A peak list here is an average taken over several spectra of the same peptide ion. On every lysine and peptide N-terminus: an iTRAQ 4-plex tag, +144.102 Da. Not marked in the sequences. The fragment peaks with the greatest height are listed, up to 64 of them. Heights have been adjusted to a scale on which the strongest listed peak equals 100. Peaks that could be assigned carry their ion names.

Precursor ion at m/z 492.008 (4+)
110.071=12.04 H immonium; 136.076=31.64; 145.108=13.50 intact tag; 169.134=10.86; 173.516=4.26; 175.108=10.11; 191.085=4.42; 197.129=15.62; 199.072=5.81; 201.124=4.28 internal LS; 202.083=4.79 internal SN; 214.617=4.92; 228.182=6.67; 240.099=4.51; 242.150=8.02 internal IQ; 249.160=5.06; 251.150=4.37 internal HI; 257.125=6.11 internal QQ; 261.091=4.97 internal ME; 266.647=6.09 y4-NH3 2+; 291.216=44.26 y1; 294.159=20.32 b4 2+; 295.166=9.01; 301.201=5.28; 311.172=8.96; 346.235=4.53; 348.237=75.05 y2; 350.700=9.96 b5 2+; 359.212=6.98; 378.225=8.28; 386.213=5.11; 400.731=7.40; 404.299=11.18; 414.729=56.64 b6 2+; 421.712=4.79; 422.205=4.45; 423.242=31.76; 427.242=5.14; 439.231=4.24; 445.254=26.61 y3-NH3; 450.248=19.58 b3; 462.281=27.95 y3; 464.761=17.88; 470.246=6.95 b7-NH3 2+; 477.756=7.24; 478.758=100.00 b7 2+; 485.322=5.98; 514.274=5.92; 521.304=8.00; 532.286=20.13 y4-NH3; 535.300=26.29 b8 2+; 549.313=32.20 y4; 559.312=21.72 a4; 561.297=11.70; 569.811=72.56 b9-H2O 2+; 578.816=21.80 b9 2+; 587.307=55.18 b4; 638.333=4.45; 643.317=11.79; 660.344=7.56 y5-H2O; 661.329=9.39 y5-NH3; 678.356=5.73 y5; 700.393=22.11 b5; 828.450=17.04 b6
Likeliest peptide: FSAHIQQLSMESNGK 99%
PTMs: only the fixed ones
Theoretical neutral mass: 1964.0029 Da
Matched intensity: 72%

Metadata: Taxonomy: Plasmodium falciparum. Method used for fragmentation: HCD.